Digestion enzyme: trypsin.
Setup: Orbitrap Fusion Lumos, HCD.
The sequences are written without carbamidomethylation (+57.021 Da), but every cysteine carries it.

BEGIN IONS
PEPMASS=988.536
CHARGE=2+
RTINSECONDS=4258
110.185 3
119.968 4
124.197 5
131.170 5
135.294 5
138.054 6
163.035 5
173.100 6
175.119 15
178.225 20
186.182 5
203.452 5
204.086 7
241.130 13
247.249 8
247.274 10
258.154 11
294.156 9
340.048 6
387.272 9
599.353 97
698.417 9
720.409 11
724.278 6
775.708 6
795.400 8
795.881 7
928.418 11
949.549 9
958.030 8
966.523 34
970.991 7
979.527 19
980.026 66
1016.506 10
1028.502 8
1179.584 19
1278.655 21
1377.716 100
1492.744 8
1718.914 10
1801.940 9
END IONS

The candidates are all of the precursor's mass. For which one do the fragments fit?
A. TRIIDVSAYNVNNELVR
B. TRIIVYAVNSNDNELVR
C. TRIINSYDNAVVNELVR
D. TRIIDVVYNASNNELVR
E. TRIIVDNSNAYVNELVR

Best fit: D
b and y ions matched to peaks: 11 for A, 7 for B, 7 for C, 13 for D and 9 for E.

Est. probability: 99%
Ion assignments:
  175.119 y(1)
  241.130 b(2)-NH3
  258.154 b(2)
  387.272 y(3)
  599.353 b(5)
  698.417 b(6)
  795.400 b(14)²⁺
  979.527 precursor-H2O²⁺
  980.026 precursor-NH3²⁺
  1016.506 y(9)
  1179.584 y(10)
  1278.655 y(11)
  1377.716 y(12)
  1492.744 y(13)
  1718.914 y(15)
  1801.940 b(16)